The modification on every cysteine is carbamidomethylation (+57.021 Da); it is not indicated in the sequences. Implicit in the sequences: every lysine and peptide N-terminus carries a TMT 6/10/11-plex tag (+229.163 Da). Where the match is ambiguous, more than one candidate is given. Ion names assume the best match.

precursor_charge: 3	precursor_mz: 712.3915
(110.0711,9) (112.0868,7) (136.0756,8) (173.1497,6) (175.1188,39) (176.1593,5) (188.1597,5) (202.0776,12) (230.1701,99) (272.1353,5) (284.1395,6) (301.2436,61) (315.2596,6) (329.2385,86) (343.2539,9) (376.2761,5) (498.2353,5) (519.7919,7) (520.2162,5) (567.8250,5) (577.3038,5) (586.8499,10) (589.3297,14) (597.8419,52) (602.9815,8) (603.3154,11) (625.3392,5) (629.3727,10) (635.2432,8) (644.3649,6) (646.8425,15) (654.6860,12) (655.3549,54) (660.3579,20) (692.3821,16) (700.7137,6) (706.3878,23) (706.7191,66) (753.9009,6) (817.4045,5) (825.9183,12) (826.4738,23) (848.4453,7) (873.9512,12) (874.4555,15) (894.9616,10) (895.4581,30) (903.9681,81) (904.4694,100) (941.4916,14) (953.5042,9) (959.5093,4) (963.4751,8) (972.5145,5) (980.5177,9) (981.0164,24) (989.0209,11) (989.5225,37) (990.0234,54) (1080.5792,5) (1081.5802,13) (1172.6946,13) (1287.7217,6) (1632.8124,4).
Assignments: 175.1188: y1; 629.3727: y5; 1172.6946: y8; 586.8499: y8++; 1287.7217: y9; 644.3649: y9++; 903.9681: y13++; 602.9815: y13+++; 329.2385: b1; 848.4453: b5; 963.4751: b6; 753.9009: b9++; 272.1353: y2-NH3; 894.9616: y13-H2O++; 895.4581: y13-NH3++; 972.5145: b13-NH3++; 301.2436: a1; 706.3878: prec-H2O+++; 706.7191: prec-NH3+++; 520.2162: internal-PWVD[Cation:Na]; 635.2432: internal-PWVD[Cation:Na]D; 112.0868: immonium R-NH3; 230.1701: cleaved tag; 603.3154: y13+++ isotope; 904.4694: y13++ isotope
Potential peptides:
- VPWVDDKGEIQVNR with a sodium ion in place of a proton (+21.982 Da) (unlocalised): possible
Measured neutral mass: 2134.153 Da

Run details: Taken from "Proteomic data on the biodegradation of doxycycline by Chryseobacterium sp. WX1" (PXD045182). The sample is from Chryseobacterium sp. P567. Experimental condition: strain: WX1; material: cells; time: 24 h; medium: doxycycline degradation medium. Proteins were proteolysed with trypsin. MS/MS on Orbitrap Exploris 480, fragmentation by HCD.